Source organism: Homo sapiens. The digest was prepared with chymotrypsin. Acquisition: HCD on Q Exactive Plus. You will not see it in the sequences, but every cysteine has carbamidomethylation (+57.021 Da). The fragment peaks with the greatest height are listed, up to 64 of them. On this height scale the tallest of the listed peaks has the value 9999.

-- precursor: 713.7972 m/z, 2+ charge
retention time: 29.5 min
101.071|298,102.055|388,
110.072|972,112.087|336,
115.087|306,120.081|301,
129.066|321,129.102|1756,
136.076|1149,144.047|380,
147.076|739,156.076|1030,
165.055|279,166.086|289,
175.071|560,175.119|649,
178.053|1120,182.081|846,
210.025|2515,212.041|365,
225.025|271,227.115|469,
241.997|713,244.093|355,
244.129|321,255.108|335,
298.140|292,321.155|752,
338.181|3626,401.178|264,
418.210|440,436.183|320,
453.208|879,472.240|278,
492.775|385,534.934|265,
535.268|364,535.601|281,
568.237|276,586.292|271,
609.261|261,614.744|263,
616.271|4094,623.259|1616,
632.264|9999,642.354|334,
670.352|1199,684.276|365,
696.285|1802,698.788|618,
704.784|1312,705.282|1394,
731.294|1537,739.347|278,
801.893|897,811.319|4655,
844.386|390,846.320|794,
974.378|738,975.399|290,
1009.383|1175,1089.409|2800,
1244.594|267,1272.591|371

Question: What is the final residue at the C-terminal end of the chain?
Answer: Y (tyrosine).

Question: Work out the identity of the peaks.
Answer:
m/z 112.087: R-17 immonium
m/z 136.076: Y immonium
m/z 147.076: a2
m/z 175.071: b2
m/z 182.081: y1
m/z 244.093: b3-18
m/z 321.155: y2-17
m/z 338.181: y2
m/z 401.178: b4-17
m/z 436.183: y3-17
m/z 453.208: y3
m/z 614.744: b10-17^2
m/z 616.271: y4
m/z 623.259: b10^2
m/z 696.285: b6
m/z 704.784: prec-18^2
m/z 705.282: prec-17^2
m/z 731.294: y5
m/z 811.319: b7
m/z 846.320: y6
m/z 974.378: b8
m/z 1009.383: y7
m/z 1089.409: b9

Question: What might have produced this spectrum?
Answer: SSSRYDDYDRY, confident

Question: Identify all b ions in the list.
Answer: b2, b6, b7, b8, b9 and b10.

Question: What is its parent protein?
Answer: Serine/arginine-rich splicing factor 10 (SRSF10, O75494), residues 106 to 116.

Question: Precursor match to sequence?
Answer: Expected m/z 713.7971; deviation +0.1 ppm.